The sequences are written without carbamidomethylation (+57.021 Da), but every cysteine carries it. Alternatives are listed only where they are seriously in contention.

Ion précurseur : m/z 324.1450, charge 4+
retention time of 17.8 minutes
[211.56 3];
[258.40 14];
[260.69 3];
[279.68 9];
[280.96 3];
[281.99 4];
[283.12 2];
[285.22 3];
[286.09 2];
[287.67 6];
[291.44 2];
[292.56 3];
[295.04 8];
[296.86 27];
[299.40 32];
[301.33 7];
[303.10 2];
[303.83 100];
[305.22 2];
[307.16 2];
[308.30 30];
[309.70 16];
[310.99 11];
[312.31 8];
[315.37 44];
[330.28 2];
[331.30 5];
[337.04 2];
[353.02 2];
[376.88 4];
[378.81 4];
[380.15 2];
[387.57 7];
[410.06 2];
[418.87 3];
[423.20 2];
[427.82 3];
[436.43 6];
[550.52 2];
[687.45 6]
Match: M[Oxidation]HHQHSPTM[Oxidation]R, probability 0.95
Formula: C51H80N20O16S2; Matched intensity: 28%; Bond coverage: 2 of 9; Protein's organism: Nephila pilipes; Stretches of unproven order: M1-H2, H3-H5, S6-R10
What each peak is:
b2 285.22
y5^2 303.83
b5 687.45

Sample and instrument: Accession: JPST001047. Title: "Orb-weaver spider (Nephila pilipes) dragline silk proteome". The origin of the sample is Nephila pilipes. Experimental condition: material: dragline silk. The protease used was trypsin. The spectra were recorded on LTQ Orbitrap. Fragment tolerance: 0.5 m/z.